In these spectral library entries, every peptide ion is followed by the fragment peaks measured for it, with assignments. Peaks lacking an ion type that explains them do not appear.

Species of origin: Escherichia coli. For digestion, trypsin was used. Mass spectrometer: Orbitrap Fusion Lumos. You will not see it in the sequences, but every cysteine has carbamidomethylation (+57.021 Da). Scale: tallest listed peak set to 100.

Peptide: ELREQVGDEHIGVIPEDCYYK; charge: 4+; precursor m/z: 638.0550
(682.3334 100) b12^2
(974.3922 84) y7
(731.8672 64) b13^2
(487.7001 61) y7^2
(748.2973 35) y5
(597.2808 34) b10^2
(877.3383 28) y6
(673.3275 26) b12-H2O^2
(1056.4960 19) b9
(788.4105 18) b14^2
(653.8225 18) b11^2
(588.2754 17) b10-H2O^2
(927.4539 16) b8
(722.8618 16) b13-H2O^2
(633.2706 12) y4
(665.2224 9) int. PEDCY
(1038.4851 8) b9-H2O
(1193.5574 8) b10
(342.1299 8) int. PED
(656.3372 8) b5
(310.1764 8) y2
(227.1023 7) int. PE
(828.2854 7) int. PEDCYY
(199.1075 6) int. PE-CO
(478.6946 5) y7-H2O^2
(755.4049 5) b6
(267.1085 4) int. EH
Estimated confidence: firm

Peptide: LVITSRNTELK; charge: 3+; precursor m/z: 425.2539
(185.1647 100) a2
(531.3010 61) y9^2
(147.1127 35) y1
(129.1022 33) y1-H2O
(260.1967 32) y2
(474.7589 26) y8^2
(948.5096 25) y8
(213.1596 21) b2
(130.0862 20) y1-NH3
(580.8351 14) y10^2
(847.4622 10) y7
(187.1440 8) int. IT-CO
(215.1389 5) int. IT
(522.7954 4) y9-H2O^2+i
(522.2957 4) y9-H2O^2
(931.4871 4) y8-NH3
(242.1862 3) y2-H2O
(1014.5573 3) b9
(930.4985 3) y8-H2O
(465.7529 3) y8-H2O^2
(1061.5914 3) y9
(830.4382 3) y7-NH3
Estimated confidence: firm

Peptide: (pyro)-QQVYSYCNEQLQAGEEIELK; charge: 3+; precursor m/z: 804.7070
(339.1665 100) b3
(240.0979 84) b2
(888.4674 58) y8
(817.4290 43) y7
(311.1712 43) a3
(1016.5270 35) y9
(999.5016 26) y9-NH3
(1129.6085 25) y10
(502.2297 20) b4
(260.1967 20) y2
(389.2392 19) y3
(275.0810 18) int. CN
(631.3669 17) y5
(212.1028 17) a2
(502.3238 16) y4
(404.1236 15) int. CNE
(571.2515 13) b5-H2O
(532.1817 11) int. CNEQ
(251.1027 11) int. YS
(324.1012 10) int. YC
(1257.6648 10) y11
(242.1499 9) int. QL
(760.4094 9) y6
(387.1513 9) int. AGEE
(1500.7522 9) y13
(1240.6439 8) y11-NH3
(474.2344 8) a4
(371.2287 8) y3-H2O
(258.1085 8) int. EQ
(316.1142 7) int. GEE
(589.2620 7) b5
(372.1509 7) int. NEQ
(187.0713 7) int. GE
(734.3146 7) b6-H2O
(370.2082 7) int. QLQ
(411.1331 7) int. SYC
Estimated confidence: firm